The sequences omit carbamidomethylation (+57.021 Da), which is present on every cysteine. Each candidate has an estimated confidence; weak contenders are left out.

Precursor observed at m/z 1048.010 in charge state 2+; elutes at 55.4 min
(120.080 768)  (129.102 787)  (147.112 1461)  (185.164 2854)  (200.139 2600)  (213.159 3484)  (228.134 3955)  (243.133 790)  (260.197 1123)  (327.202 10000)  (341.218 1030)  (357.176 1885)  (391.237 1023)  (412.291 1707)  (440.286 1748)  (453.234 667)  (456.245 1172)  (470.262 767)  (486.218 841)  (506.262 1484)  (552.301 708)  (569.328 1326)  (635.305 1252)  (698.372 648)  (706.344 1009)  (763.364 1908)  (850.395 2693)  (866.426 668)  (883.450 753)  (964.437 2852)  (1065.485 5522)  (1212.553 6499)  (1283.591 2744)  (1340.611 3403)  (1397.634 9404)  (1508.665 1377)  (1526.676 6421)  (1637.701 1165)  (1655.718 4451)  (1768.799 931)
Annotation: 120.08 (immonium F), 129.10 (y1-H2O), 147.11 (y1), 185.16 (a2), 200.14 (internal LN-CO), 213.16 (b2), 228.13 (internal LN), 243.13 (internal LE), 260.20 (y2), 327.20 (b3), 341.22 (internal LNL), 357.18 (internal NLE), 391.24 (y3), 412.29 (a4), 440.29 (b4), 470.26 (internal LNLE), 486.22 (internal NLEE), 506.26 (y4), 552.30 (b5-NH3), 569.33 (b5), 635.31 (y5), 698.37 (b6), 706.34 (y6), 763.36 (y7), 850.40 (y8), 866.43 (b9-NH3), 883.45 (b9), 964.44 (y9), 1065.49 (y10), 1212.55 (y11), 1283.59 (y12), 1340.61 (y13), 1397.63 (y14), 1508.67 (y15-H2O), 1526.68 (y15), 1637.70 (y16-H2O), 1655.72 (y16), 1768.80 (y17)
Proposed sequence: VLNLEEGGAFTNSGAEDMLK
Confidence in the match: fairly high
Runners-up: none found
Formula: C89H143N23O33S
Explained intensity: 98%
Bonds covered: 18 of 19
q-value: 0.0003
Measured neutral mass: 2094.005 Da
Residues whose order the peaks leave open: V1-L2

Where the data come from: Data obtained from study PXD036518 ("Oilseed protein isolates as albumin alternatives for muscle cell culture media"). Experimental condition: organism: Brassica napus; material: rapeseed protein isolate; extract: alkaline extraction, acid precipitation, soluble at pH 7.2, ultrafiltration 3 kDa. Proteins were proteolysed with trypsin. How were the spectra acquired? On Orbitrap Exploris 480, using HCD.